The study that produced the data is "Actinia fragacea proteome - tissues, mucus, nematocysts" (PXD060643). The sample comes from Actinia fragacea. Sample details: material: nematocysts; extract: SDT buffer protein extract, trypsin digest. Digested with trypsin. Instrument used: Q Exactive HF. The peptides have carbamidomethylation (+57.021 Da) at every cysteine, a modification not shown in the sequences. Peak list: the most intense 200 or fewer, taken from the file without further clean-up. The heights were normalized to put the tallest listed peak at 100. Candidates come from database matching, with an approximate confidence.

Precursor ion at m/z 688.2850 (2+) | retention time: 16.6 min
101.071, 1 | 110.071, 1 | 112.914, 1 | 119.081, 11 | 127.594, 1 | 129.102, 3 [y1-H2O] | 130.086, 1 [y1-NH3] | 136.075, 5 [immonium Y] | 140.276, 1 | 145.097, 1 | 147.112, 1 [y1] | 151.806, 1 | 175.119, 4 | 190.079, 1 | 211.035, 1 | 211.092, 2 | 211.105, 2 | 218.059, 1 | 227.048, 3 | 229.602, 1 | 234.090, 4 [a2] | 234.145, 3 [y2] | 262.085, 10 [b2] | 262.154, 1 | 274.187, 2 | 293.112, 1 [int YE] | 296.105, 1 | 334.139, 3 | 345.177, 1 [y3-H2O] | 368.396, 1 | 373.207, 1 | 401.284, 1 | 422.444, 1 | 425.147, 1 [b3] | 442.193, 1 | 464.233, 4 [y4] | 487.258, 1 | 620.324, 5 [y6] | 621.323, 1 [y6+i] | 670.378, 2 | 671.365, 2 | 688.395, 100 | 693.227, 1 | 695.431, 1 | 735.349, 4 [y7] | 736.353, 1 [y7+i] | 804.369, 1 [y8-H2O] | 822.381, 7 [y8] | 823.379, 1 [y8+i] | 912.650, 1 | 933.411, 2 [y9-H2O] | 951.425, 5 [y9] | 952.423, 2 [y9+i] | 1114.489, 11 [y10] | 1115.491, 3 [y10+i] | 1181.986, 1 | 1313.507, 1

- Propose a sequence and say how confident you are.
  TCYESN[Deamidated]GVTESK
Estimated confidence: confident, 99%